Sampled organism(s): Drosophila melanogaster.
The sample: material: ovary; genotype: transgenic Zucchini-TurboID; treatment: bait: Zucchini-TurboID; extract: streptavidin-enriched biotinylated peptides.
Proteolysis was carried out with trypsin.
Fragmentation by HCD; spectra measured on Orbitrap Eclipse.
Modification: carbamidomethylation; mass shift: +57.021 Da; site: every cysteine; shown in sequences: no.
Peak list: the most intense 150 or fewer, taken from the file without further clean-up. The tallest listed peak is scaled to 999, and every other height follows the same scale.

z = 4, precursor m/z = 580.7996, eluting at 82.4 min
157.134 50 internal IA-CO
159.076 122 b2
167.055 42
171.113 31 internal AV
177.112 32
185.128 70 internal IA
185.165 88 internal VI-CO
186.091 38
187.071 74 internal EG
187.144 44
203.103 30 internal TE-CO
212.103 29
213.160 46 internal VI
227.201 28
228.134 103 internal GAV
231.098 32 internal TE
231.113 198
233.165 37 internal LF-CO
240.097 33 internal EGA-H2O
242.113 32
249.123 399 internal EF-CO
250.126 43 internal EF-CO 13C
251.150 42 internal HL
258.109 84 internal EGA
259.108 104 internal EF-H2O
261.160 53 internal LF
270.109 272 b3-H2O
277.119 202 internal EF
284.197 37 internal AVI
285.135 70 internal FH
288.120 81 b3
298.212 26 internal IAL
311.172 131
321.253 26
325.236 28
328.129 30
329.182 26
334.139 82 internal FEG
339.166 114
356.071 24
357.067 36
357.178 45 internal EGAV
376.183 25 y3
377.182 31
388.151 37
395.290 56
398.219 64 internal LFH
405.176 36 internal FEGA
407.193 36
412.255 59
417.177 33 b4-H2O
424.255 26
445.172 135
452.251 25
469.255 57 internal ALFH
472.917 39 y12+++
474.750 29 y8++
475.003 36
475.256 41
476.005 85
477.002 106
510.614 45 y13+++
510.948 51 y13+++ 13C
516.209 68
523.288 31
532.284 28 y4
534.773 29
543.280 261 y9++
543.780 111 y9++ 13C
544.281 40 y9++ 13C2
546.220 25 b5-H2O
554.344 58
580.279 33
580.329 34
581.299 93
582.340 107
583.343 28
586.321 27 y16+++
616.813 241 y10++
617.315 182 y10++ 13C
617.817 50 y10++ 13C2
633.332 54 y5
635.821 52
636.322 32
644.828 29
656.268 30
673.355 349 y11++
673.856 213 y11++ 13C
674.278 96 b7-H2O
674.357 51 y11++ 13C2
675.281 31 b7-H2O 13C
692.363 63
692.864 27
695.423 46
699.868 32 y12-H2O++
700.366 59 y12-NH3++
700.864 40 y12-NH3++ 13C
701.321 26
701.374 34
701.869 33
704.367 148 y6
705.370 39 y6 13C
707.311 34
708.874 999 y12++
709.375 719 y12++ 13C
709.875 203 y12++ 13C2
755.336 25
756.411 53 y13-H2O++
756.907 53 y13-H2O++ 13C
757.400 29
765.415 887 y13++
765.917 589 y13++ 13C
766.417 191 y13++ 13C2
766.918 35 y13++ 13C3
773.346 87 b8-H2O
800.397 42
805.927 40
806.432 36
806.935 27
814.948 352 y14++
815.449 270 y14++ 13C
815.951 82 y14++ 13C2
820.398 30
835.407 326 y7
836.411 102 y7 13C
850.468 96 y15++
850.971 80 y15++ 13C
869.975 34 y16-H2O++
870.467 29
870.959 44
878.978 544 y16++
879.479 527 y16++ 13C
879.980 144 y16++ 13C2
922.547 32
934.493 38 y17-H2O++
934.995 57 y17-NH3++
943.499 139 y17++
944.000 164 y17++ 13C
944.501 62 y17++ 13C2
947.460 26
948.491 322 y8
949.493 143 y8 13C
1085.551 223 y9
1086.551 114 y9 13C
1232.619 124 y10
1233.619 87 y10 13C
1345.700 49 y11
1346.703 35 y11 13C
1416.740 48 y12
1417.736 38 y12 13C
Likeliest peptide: GTEFEGAVIALFHLMATRNDK
How sure: confident, 99%
Other candidates: n/a
Formula: C103H162N28O31S; Calculated mass: 2319.1682 Da; Mass error: +0.5 ppm; Intensity explained: 82%; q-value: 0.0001